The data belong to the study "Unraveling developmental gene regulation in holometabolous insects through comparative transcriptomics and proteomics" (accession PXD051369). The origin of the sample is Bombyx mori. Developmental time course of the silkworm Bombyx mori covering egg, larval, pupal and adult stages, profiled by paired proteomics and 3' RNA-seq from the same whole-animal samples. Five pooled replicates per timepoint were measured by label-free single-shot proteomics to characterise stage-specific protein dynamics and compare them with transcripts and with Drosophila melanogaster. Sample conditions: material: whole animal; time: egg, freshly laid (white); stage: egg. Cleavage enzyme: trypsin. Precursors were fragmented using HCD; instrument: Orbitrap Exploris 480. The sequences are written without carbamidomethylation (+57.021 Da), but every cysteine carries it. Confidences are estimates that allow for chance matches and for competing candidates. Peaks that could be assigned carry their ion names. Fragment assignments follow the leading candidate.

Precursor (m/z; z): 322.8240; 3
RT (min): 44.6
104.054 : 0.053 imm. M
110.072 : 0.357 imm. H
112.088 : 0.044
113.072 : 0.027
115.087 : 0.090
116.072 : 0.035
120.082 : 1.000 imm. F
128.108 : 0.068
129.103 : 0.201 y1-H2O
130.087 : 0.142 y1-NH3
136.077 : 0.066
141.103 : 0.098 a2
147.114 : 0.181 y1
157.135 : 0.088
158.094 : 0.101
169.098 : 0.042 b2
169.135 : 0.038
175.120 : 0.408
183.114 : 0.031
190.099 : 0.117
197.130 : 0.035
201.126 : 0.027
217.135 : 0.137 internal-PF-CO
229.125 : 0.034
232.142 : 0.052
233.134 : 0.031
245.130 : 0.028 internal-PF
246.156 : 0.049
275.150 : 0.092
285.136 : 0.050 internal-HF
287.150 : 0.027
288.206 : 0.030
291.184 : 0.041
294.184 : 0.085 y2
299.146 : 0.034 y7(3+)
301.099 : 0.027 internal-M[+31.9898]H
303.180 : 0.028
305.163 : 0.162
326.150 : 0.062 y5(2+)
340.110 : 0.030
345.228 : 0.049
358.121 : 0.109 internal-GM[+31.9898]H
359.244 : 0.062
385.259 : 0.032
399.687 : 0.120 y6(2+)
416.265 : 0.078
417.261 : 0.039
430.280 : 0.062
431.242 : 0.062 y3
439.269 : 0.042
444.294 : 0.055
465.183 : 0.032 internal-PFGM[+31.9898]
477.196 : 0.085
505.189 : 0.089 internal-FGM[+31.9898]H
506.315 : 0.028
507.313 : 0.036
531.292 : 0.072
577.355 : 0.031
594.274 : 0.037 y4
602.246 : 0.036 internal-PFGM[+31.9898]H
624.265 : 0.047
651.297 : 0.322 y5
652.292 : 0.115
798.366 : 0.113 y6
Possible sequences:
1. APFGM[+31.9898]HFK (0.90)
Formula: C45H63N11O11S
Calculated mass: 965.4429 Da
Share of listed intensity explained: 57%
Bonds covered: 7 of 7
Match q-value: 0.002
Neutral mass: 965.450 Da
Order not fixed by the main ion series: none